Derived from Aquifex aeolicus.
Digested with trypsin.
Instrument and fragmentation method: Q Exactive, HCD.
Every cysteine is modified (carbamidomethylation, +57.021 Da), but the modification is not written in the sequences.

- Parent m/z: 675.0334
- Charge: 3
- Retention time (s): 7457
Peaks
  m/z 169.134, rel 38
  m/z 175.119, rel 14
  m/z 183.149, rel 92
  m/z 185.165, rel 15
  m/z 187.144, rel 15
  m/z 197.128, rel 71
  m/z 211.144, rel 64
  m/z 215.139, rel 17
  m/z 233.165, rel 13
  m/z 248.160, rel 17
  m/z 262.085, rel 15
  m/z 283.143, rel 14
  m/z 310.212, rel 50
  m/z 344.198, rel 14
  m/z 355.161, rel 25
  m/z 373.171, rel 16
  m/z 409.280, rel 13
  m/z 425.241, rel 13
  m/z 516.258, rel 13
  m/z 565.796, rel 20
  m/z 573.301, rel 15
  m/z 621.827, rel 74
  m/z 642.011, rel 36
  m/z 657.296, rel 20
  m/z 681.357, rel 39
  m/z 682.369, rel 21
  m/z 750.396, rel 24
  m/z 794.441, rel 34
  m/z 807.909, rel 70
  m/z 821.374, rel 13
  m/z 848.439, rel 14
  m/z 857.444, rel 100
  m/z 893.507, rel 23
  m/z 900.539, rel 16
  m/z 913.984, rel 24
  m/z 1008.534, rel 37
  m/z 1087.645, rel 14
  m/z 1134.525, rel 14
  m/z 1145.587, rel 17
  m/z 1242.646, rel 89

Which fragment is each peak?
a2 169.13
int PI-CO 183.15
b2 197.13
int PI 211.14
y2 248.16
b3 310.21
int VDGT 373.17
b4 409.28
int PIVD 425.24
b11^2 565.80
y11^2 573.30
y12^2 621.83
y19^3 642.01
y7 681.36
y15^2 750.40
y8 794.44
y16^2 807.91
y17-H2O^2 848.44
y17^2 857.44
y9 893.51
y18^2 913.98
y10 1008.53
y11 1145.59
y12 1242.65

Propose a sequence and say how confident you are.
VPIVDGTVPHDVIGTFGATK
Reliability: very strong